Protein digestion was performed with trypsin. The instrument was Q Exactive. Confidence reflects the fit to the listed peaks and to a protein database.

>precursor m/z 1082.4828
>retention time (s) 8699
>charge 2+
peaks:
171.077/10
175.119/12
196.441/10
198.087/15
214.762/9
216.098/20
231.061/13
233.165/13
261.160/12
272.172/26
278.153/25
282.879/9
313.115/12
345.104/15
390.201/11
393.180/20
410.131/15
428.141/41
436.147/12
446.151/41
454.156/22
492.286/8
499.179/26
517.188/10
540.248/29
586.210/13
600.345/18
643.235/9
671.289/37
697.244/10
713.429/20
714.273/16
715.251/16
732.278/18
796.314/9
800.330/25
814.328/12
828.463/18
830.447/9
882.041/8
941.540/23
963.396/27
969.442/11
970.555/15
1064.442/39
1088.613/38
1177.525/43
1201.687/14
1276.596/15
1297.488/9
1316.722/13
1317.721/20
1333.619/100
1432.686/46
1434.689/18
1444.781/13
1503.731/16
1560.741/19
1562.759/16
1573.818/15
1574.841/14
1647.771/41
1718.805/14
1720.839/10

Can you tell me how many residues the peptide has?
Number of residues: 20.

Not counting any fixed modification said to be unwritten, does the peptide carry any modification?
Yes, it bears deamidation on N18.

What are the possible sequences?
1. DDNTASGAVGVLTYEMFN(deam)MK (prob. 99%)

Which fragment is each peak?
mz,ion
198.087,NT-18 internal
216.098,NT internal
231.061,b2
278.153,y2
345.104,b3
393.180,y3
428.141,b4-18
446.151,b4
499.179,b5-18
517.188,b5
540.248,y4
586.210,b6-18
643.235,b7-18
671.289,y5
714.273,b8-18
715.251,b8-17
732.278,b8
800.330,y6
814.328,b9-17
963.396,y7
1064.442,y8
1177.525,y9
1276.596,y10
1333.619,y11
1432.686,y12
1503.731,y13
1560.741,y14
1647.771,y15
1718.805,y16

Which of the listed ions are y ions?
y2, y3, y4, y5, y6, y7, y8, y9, y10, y11, y12, y13, y14, y15 and y16.

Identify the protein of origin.
Bryoporin-like (LOC115571286, A0A671XID9), residues 64 to 83.

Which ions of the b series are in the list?
b2, b3, b4, b5 and b8.